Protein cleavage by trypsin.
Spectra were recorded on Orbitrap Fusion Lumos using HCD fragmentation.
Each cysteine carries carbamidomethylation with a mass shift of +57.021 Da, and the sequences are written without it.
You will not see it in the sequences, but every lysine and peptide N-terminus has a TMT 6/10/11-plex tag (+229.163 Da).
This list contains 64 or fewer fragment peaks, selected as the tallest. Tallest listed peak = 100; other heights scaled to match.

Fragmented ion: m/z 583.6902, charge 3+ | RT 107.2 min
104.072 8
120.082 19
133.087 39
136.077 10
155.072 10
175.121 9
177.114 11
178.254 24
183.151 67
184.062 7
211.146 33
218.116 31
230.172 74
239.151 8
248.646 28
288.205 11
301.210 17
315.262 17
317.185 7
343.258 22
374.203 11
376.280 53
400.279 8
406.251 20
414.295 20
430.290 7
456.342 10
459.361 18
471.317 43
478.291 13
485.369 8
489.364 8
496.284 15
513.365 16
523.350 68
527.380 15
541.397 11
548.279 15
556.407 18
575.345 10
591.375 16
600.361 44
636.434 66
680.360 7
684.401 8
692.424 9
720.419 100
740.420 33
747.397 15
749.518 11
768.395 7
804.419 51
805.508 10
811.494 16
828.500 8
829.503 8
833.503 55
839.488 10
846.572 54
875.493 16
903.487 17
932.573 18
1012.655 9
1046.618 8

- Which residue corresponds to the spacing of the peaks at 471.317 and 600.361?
  Spacing 129.044 -> glutamate (E), residue mass 129.043.

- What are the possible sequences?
  LQEM(ox)GVPILFK, 99%

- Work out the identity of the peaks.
  - immonium F, 120.082
- whole tag, 230.172
- a1, 315.262
- b1, 343.258
- y1, 376.280
- b2, 471.317
- y2, 523.350
- b3, 600.361
- y3, 636.434
- b5-CH4SO, 740.420
- b4, 747.397
- y4, 749.518
- b5, 804.419
- b6-CH4SO, 839.488
- y5, 846.572
- a6, 875.493
- b6, 903.487